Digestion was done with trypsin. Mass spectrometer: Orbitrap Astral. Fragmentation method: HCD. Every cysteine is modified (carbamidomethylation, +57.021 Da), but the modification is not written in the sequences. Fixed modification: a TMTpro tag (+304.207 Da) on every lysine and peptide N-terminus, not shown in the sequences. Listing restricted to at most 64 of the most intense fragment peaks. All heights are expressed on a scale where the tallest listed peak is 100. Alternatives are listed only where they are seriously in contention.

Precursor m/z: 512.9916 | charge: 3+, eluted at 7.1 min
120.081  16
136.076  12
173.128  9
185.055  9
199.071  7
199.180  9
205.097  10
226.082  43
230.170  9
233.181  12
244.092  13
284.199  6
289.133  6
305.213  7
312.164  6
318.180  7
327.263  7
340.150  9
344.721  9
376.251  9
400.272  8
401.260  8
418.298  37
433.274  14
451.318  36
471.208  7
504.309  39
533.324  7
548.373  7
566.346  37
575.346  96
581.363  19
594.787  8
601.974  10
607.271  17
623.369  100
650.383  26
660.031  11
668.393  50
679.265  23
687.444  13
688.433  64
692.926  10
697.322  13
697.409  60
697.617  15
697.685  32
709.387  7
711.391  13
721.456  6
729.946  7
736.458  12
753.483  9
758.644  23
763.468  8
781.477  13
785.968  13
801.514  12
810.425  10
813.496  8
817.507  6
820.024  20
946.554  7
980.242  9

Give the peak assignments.
  623.369 y3+
  575.346 b3+
  688.433 b4+
  504.309 b2+
  566.346 y2+
  451.318 y1+
  433.274 b1+
  801.514 b5+
  736.458 y4+
  305.213 cleaved tag

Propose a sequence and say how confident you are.
QAAILIGDK
Chance of being right: 99%
Could also be: none in contention

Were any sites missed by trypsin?
None.

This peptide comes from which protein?
Heat shock-related 70 kDa protein 2 (HSPA2, P54652), residues 379 to 387.

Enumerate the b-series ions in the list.
b1, b2, b3, b4 and b5.

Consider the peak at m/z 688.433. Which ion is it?
m/z 688.433 is b4+: the first 4 residues (QAAI), charge 1+.